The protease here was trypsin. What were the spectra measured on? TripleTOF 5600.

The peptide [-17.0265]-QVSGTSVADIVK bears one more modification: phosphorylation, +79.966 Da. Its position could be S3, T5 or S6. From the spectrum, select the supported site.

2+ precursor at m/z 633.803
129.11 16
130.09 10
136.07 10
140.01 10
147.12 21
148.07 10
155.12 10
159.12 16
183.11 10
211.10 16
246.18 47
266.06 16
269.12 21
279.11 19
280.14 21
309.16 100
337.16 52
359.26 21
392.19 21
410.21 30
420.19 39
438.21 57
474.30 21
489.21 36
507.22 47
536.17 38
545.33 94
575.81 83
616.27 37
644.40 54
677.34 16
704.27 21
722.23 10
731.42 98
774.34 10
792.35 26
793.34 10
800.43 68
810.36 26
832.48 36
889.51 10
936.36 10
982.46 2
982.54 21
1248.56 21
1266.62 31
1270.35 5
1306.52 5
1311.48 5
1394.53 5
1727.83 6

[-17.0265]-QVS[+79.9663]GTSVADIVK, modified at S3. The signal assigned to y_8 at 832.48 and y_9 at 889.51 is compatible with S3 and not with T5. S3 accounts for b_5 at 536.17, y_7 at 731.42 and y_8 at 832.48, which S6 cannot do.

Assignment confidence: near certain, 99%
Fragment annotation: 731.42 y_7 | 545.33 y_5 | 438.21 b_5-H3PO4 | 644.40 y_6 | 337.16 b_4-H3PO4 | 246.18 y_2 | 536.17 b_5 | 832.48 y_8 | 810.36 b_9-H3PO4 | 704.27 b_7-H2O | 359.26 y_3 | 474.30 y_4 | 130.09 y_1-NH3 | 183.11 a_2 | 889.51 y_9